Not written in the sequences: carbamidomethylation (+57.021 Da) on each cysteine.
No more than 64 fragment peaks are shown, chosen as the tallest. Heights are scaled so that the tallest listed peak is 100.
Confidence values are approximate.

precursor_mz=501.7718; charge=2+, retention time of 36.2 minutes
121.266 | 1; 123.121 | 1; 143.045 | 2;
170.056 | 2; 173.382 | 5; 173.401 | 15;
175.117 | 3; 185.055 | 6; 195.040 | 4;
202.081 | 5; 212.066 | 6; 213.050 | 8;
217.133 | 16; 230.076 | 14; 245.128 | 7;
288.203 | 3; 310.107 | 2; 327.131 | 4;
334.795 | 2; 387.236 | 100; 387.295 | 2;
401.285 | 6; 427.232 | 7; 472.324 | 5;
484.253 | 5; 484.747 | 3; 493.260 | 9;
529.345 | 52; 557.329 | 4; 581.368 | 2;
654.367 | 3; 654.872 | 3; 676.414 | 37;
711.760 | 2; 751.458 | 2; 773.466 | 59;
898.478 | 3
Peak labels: 175.117: y1 +R | 288.203: y2 +I | 401.285: y3 +L | 472.324: y4 +A | 529.345: y5 +G | 676.414: y6 +F | 773.466: y7 +P | 387.236: y7^2 | 230.076: b2 +DN | 327.131: b3 +P | 212.066: b2-H2O | 213.050: b2-NH3 | 310.107: b3-NH3 | 202.081: a2 | 493.260: precursor-NH3^2 | 217.133: int PF-CO | 245.128: int PF
Sequence: DNPFGALIR [near certain]
PTMs: none; Chemical formula: C45H71N13O13; Calculated monoisotopic mass: 1001.5294 Da; Precursor error: -0.4 ppm; Explained intensity: 82%; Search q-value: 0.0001; From protein: Uncharacterized protein (FEAC_07730, A0A0D8FWN4); Position in protein: 304-312; Protein's organism: Ferrimicrobium acidiphilum; Precursor neutral mass: 1001.529 Da

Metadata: Sample species: Ferrimicrobium acidiphilum DSM 19497. Experimental condition: run type: fraction series; strain: DSM 19497; material: cells; fraction: basic reverse phase fraction 11. The peptides result from digestion with trypsin. Note that the data were acquired on Orbitrap Fusion with HCD fragmentation.